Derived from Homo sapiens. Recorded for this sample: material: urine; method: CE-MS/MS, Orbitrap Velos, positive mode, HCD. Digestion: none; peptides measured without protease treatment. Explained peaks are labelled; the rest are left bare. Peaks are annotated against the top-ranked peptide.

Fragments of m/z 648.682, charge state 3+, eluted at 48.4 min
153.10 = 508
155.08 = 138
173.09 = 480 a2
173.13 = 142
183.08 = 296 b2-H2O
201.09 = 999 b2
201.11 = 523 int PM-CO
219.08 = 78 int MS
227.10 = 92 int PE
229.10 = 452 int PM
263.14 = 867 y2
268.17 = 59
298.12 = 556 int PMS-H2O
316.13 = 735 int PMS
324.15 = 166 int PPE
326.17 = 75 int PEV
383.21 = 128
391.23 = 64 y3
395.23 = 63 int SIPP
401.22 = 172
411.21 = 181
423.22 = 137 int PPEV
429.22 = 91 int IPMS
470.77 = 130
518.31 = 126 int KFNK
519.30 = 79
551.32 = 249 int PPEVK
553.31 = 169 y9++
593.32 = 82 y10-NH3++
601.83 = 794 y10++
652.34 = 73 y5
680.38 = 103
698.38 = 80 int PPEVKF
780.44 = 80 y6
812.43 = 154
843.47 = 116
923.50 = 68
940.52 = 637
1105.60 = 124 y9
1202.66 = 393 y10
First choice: EAIPMSIPPEVKFNKPF
Confidence: 90%
Modifications: none
Molecular formula: C92H142N20O24S
Matched intensity: 75%
Cleavages seen: 7 of 16
Order not shown by the fragments: E1-A2, I3-I7, P9-V11, F13-N14, P16-F17